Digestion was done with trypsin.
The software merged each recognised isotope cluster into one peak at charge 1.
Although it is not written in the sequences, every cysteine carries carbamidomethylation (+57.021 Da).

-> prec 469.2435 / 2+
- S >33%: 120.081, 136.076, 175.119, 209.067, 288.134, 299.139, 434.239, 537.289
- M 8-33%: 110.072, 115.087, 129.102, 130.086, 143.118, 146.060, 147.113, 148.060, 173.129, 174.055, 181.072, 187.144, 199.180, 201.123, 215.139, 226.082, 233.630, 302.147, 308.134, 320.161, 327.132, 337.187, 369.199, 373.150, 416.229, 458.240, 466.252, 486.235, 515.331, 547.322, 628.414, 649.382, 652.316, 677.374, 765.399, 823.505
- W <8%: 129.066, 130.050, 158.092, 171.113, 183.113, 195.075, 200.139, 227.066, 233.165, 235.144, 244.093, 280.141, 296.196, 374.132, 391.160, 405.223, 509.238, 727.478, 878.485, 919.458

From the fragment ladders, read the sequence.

Precursor (2+) at m/z 469.2435: neutral mass 936.472 Da.

y series | from C-terminus | start H2O + H+ (19.018):
y1 147.113: +128.095 = K
y2 337.187: +190.074 = W(+3.99)
y3 434.239: +97.052 = P
y4 547.322: +113.083 = L/I
Subtract the last y ion from the whole peptide (MH+): 390.16 = a stretch of undetermined residues

b series, read from the N-terminus, beginning at a proton (1.007):
b2 244.093: +243.086 = possibly D + Q, or E + N, or G + W (order not shown)
b3 391.160: +147.067 = F

That gives (243.086 Da)FLPW[Trp->Kynurenin]K; these steps do not settle the rest. L stands for leucine or isoleucine, which have the same mass.

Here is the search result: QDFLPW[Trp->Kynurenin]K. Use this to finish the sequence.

243.086 = QD (calculated 243.086)
The whole peptide comes to 936.471 Da, against 936.472 measured.

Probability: 0.90
Assignments:
mz,ion
147.113,y1
337.187,y2
434.239,y3
547.322,y4
244.093,b2
391.160,b3
129.102,y1-H2O
130.086,y1-NH3
320.161,y2-NH3
416.229,y3-H2O
226.082,b2-H2O
227.066,b2-NH3
373.150,b3-H2O
374.132,b3-NH3
486.235,b4-H2O
120.081,immonium F